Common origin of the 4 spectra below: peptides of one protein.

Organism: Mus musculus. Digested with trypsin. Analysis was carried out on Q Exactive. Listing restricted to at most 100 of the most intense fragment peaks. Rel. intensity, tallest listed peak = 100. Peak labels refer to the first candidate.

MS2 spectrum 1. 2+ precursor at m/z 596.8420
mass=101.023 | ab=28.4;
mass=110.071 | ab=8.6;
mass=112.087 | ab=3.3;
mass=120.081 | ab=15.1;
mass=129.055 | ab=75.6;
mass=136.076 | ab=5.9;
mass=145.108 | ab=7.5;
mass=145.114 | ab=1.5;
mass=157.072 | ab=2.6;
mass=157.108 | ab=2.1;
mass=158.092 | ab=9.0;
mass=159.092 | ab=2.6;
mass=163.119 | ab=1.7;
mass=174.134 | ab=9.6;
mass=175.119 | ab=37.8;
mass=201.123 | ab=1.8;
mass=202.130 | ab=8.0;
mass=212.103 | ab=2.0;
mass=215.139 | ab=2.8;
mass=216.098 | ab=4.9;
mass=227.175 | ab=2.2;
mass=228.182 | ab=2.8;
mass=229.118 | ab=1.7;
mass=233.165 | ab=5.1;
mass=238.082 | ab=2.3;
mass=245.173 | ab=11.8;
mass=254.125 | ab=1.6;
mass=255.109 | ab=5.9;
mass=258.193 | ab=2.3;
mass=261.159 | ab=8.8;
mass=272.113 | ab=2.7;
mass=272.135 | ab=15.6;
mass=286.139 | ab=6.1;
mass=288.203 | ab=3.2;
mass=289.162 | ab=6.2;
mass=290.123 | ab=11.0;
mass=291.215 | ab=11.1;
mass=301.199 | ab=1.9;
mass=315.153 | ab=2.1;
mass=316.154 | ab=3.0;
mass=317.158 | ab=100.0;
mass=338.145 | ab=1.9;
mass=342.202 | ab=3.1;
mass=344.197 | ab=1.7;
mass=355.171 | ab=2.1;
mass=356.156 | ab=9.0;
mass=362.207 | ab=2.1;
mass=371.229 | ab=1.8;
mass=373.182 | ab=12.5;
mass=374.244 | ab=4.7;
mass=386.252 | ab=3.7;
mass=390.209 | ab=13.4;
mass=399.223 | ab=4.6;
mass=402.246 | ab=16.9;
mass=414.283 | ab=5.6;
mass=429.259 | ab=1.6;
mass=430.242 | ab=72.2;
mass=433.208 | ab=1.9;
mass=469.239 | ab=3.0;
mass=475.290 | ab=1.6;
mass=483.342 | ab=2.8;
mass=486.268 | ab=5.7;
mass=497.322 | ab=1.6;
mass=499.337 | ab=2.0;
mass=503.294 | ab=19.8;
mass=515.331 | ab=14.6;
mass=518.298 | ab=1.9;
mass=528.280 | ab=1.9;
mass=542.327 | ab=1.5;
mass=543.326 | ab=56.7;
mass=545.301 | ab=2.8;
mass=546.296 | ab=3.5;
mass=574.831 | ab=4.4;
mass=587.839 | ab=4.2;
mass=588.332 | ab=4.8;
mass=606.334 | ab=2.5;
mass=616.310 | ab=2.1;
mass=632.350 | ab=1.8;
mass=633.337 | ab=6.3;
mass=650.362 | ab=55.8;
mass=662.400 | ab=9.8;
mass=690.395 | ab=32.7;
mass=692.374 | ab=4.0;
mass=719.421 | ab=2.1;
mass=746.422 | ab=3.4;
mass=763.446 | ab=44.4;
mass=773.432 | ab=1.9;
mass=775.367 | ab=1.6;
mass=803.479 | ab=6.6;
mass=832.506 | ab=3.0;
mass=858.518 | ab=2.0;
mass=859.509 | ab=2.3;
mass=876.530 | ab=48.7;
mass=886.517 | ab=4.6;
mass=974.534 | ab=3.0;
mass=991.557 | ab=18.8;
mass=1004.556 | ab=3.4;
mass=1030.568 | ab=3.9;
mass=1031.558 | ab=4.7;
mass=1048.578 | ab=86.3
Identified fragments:
y1: 175.119
y2: 289.162
y3: 390.209
y4: 503.294
y5: 650.362
y6: 763.446
y7: 876.530
y8: 991.557
b1: 202.130
b2: 317.158
b3: 430.242
b4: 543.326
b5: 690.395
b6: 803.479
y1-H2O: 157.108
y1-NH3: 158.092
y2-NH3: 272.135
y3-NH3: 373.182
y4-NH3: 486.268
y5-H2O: 632.350
y5-NH3: 633.337
y6-NH3: 746.422
y7-H2O: 858.518
y7-NH3: 859.509
y8-NH3: 974.534
b7-H2O: 886.517
a1: 174.134
a3: 402.246
a4: 515.331
a5: 662.400
parent-H2O²⁺: 587.839
parent-NH3²⁺: 588.332
int DL-CO: 201.123
int LT: 215.139
int TN: 216.098
int LL: 227.175
int DL: 229.118
int LF-CO: 233.165
int LF: 261.159
int DLL: 342.202
int FLT-H2O: 344.197
int FLT: 362.207
int LLF: 374.244
int LFLT: 475.290
imm. R-NH3: 112.087
imm. F: 120.081
tag ion: 145.108
Proposed sequence: (+144.10)-GDLLFLTNR
Chance of being right: 99%
Runners-up: -

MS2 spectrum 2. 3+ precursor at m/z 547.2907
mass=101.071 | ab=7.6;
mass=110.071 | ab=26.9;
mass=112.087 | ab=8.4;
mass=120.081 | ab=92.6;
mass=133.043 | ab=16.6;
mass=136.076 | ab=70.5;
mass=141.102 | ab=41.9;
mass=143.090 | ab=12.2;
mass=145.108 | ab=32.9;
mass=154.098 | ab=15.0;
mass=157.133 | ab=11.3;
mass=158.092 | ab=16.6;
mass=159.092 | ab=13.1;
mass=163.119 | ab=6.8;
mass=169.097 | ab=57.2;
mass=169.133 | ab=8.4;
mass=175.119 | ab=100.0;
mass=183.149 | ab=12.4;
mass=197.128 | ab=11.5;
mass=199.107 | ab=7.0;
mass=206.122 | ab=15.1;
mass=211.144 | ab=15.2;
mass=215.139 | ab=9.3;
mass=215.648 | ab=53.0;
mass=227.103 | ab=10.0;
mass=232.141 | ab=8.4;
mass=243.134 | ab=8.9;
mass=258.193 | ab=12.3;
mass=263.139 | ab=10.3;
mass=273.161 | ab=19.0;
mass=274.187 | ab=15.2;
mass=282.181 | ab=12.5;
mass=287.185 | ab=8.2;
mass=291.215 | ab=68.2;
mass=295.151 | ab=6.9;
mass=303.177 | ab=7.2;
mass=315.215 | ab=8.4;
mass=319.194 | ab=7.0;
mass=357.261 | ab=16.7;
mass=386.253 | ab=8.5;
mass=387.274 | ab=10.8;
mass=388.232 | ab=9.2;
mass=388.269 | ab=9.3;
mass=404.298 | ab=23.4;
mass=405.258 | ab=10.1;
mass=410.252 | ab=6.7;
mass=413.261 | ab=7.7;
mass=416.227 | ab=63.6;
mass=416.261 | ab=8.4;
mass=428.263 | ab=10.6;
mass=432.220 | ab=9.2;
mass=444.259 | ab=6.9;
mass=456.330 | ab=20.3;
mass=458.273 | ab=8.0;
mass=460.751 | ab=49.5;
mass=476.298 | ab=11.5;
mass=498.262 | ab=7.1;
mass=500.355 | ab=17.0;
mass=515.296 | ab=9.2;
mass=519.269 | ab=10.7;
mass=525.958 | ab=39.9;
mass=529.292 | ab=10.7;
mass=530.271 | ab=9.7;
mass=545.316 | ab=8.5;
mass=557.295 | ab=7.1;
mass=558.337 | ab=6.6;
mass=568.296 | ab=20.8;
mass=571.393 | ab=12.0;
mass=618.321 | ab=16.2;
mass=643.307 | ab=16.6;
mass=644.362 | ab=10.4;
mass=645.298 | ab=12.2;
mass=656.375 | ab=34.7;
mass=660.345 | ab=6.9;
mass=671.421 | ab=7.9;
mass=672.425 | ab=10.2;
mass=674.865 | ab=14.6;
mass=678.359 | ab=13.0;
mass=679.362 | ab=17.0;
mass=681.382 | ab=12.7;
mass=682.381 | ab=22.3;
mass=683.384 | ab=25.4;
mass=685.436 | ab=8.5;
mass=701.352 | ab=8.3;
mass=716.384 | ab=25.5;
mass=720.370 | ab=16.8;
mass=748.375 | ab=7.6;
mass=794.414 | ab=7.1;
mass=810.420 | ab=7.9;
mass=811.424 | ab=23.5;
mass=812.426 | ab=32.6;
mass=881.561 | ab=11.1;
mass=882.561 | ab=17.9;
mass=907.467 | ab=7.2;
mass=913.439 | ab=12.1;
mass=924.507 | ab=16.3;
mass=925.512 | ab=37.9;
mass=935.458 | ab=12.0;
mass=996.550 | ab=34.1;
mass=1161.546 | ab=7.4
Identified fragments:
y1: 175.119
y3²⁺: 215.648
y4: 545.316
y4²⁺: 273.161
y5: 660.345
y7²⁺: 460.751
y10²⁺: 618.321
y11²⁺: 674.865
b5: 720.370
y1-NH3: 158.092
y3-NH3: 413.261
b3-CH4SO: 428.263
b5-CH4SO: 656.375
parent-CH4SO³⁺: 525.958
imm. R-NH3: 112.087
imm. F: 120.081
tag ion: 145.108
Proposed sequence: (+144.10)-M(+15.99)LSLDFLDDVRR
Chance of being right: 99%
Runners-up: -

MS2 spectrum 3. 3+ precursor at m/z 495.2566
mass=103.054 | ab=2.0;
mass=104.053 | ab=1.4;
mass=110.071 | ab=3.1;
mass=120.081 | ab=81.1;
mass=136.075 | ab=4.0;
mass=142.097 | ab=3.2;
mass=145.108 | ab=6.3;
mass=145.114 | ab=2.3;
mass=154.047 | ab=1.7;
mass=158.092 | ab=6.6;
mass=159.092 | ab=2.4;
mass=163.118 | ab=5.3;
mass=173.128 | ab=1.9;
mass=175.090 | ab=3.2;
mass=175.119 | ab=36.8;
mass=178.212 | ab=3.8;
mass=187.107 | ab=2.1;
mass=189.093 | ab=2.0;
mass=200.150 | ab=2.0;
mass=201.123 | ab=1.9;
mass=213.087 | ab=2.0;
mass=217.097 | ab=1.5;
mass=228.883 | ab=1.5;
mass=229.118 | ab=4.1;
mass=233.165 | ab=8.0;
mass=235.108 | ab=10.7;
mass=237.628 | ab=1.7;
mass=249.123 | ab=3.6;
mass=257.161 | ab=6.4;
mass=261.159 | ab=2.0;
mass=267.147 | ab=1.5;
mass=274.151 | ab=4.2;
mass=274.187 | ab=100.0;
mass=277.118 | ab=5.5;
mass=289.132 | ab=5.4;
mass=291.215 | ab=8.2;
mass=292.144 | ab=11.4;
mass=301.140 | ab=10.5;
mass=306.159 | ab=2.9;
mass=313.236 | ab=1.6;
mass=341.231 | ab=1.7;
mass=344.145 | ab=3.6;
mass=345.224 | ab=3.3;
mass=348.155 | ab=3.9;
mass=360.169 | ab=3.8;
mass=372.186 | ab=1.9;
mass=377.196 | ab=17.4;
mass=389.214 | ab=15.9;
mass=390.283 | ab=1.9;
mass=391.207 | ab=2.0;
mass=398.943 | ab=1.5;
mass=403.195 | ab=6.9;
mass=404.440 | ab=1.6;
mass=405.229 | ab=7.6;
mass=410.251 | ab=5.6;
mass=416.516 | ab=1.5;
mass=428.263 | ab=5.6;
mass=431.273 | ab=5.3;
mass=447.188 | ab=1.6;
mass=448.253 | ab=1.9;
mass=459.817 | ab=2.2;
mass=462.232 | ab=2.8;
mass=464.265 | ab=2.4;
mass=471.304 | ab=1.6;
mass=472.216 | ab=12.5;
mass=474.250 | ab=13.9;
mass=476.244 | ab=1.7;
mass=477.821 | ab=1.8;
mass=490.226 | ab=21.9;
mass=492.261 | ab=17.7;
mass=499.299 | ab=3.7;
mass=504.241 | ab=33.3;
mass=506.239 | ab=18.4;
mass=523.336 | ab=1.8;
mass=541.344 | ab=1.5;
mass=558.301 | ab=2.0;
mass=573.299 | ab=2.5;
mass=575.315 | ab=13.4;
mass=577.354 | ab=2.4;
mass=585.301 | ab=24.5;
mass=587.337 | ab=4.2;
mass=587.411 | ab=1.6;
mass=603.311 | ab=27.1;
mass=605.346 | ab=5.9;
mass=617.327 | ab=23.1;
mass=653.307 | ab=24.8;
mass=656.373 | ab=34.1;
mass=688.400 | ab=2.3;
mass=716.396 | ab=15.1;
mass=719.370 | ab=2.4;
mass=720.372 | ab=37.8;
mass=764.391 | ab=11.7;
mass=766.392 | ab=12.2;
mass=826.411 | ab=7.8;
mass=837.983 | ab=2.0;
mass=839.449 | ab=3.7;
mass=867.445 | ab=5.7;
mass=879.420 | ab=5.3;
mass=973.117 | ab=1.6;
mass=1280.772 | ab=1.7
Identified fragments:
y1: 175.119
y2: 274.187
y3: 389.214
y4: 504.241
y5: 617.327
y6: 764.391
y7: 879.420
b1: 292.144
b2: 405.229
b3: 492.261
b4: 605.346
b5: 720.372
b6: 867.445
y1-NH3: 158.092
y2-NH3: 257.161
y3-NH3: 372.186
b2-CH4SO: 341.231
b3-CH4SO: 428.263
b3-H2O: 474.250
b4-CH4SO: 541.344
b4-H2O: 587.337
b5-CH4SO: 656.373
a3: 464.265
a4: 577.354
a6: 839.449
int LS-CO: 173.128
int LS: 201.123
int LD: 229.118
int FL-CO: 233.165
int FL: 261.159
int LDD: 344.145
imm. M: 104.053
imm. F: 120.081
tag ion: 145.108
Proposed sequence: (+144.10)-M(+15.99)LSLDFLDDVR
Chance of being right: 99%
Runners-up: -

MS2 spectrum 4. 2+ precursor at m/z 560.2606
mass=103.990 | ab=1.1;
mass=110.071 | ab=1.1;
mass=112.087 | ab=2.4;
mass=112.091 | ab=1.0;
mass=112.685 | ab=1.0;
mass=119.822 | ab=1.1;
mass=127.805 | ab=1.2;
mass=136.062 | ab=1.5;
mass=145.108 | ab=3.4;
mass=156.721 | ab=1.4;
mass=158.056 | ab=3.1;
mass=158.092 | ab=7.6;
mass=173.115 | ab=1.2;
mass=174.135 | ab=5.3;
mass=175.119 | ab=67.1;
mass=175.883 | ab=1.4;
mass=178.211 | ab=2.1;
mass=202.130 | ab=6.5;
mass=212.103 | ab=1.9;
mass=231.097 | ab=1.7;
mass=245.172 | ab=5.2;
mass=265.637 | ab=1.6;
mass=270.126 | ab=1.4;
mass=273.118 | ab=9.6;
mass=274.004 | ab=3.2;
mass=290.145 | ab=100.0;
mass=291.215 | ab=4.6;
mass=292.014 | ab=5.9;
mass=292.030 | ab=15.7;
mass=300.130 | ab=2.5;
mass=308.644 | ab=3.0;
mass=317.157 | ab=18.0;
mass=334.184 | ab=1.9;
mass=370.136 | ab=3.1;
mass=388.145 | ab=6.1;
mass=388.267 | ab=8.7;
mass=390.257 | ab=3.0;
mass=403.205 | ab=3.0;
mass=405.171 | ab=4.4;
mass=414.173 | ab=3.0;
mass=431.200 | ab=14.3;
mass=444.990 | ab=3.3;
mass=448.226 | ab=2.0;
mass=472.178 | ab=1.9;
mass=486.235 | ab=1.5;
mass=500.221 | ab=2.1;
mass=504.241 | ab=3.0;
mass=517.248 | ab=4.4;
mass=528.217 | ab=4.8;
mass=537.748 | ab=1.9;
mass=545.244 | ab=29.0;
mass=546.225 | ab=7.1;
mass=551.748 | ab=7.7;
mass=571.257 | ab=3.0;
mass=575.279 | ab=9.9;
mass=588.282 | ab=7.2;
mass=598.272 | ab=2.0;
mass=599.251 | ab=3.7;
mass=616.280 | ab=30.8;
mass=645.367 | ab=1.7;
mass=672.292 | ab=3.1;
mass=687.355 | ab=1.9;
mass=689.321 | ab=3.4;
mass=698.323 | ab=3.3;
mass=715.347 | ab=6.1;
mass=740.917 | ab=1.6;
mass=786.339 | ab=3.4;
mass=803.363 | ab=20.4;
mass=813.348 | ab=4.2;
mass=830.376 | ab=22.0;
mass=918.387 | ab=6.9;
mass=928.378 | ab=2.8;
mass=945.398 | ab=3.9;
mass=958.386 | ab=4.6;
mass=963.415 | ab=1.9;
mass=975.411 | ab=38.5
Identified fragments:
y1: 175.119
y2: 290.145
y3: 405.171
y4: 504.241
y5: 575.279
y6: 689.321
y7: 803.363
y8: 918.387
b1: 202.130
b2: 317.157
b3: 431.200
b4: 545.244
b5: 616.280
b6: 715.347
b7: 830.376
b8: 945.398
y1-NH3: 158.092
y2-NH3: 273.118
y3-NH3: 388.145
y4-H2O: 486.235
y6-NH3: 672.292
y7-NH3: 786.339
b3-NH3: 414.173
b4-NH3: 528.217
b5-H2O: 598.272
b5-NH3: 599.251
b6-NH3: 698.323
b7-NH3: 813.348
b8-NH3: 928.378
a1: 174.135
a3: 403.205
a4: 517.248
a5: 588.282
a6: 687.355
parent-NH3²⁺: 551.748
int NNA: 300.130
imm. R-NH3: 112.087
tag ion: 145.108
Proposed sequence: (+144.10)-GDNNAVDDR
Chance of being right: 99%
Runners-up: -

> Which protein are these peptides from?
Signal peptidase complex catalytic subunit SEC11A (Sec11a, Q9R0P6).

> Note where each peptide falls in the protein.
MLSLDFLDDVR (1-11), MLSLDFLDDVRR (1-12), GDLLFLTNR (64-72), GDNNAVDDR (115-123).

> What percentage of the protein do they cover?
17% coverage, from 30 of 179 residues.